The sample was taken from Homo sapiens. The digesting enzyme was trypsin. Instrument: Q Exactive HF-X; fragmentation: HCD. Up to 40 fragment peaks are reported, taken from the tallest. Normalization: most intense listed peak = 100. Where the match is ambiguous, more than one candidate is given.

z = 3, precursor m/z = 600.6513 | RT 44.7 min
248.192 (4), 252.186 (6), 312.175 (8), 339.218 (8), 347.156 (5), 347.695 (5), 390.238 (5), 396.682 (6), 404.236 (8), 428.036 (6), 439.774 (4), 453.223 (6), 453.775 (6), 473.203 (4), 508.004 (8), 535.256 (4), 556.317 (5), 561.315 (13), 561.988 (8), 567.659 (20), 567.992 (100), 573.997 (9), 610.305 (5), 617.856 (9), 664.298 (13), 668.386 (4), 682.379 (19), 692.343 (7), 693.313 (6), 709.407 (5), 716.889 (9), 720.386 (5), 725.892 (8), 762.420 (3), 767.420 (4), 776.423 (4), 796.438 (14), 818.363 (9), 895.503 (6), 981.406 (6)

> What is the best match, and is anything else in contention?
GR[Label:13C(6)]GS[Phospho]R[Label:13C(6)]DALVSGALESTK[Label:2H(4)], near certain

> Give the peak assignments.
252.186 -> y2; 312.175 -> b6-H3PO4 2+; 339.218 -> y3; 347.695 -> b7-H3PO4 2+; 396.682 -> b7 2+; 404.236 -> b8-H3PO4 2+; 453.223 -> b8 2+; 453.775 -> b9-H3PO4 2+; 561.315 -> b12-H3PO4 2+; 567.992 -> parent-H3PO4 3+; 610.305 -> b12 2+; 617.856 -> b13-H3PO4 2+; 682.379 -> b14-H3PO4 2+; 709.407 -> y7; 725.892 -> b15-H3PO4 2+; 776.423 -> b16-H3PO4 2+; 796.438 -> y8; 895.503 -> y9